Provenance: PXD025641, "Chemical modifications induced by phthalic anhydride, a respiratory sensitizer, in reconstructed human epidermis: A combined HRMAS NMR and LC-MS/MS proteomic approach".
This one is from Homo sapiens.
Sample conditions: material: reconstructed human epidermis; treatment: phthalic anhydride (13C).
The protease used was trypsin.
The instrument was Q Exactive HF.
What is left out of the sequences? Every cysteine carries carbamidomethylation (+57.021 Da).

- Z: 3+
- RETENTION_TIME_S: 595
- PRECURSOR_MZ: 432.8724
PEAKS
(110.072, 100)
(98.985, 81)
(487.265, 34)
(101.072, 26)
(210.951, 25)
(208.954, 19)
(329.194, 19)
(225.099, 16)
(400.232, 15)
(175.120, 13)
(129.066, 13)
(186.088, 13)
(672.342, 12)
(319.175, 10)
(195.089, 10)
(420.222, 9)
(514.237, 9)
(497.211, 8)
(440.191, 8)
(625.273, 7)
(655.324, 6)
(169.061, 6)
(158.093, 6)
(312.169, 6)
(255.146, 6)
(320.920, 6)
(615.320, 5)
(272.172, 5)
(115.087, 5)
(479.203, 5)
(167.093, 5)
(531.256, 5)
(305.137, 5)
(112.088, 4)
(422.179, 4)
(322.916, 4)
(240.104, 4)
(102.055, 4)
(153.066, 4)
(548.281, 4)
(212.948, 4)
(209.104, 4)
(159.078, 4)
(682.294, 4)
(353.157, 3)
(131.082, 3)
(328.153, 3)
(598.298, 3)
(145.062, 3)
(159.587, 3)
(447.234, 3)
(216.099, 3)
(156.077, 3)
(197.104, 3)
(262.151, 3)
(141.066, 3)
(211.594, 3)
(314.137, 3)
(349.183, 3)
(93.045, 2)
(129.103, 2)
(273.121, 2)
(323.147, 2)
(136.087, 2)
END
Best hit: HSQSGQGQSAGPR (99%)
Calculated monoisotopic mass: 1295.5967 Da
Share of listed intensity explained: 60%
Cleavages seen: 11 of 12
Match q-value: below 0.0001
Identified fragments: 175.120 y(1) | 272.172 y(2) | 329.194 y(3) | 400.232 y(4) | 487.265 y(5) | 615.320 y(6) | 672.342 y(7) | 225.099 b(2) | 353.157 b(3) | 440.191 b(4) | 497.211 b(5) | 625.273 b(6) | 682.294 b(7) | 158.093 y(1)-NH3 | 255.146 y(2)-NH3 | 312.169 y(3)-NH3 | 598.298 y(6)-NH3 | 655.324 y(7)-NH3 | 422.179 b(4)-H2O | 211.594 b(4)-H2O^2 | 479.203 b(5)-H2O | 240.104 b(5)-H2O^2 | 197.104 a(2) | 129.066 internal AG | 131.082 internal SA-CO | 141.066 internal SA-H2O | 145.062 internal SG | 159.078 internal SA | 186.088 internal GQ | 216.099 internal SQ | 273.121 internal QSG | 101.072 imm Q | 110.072 imm H | 112.088 imm R-NH3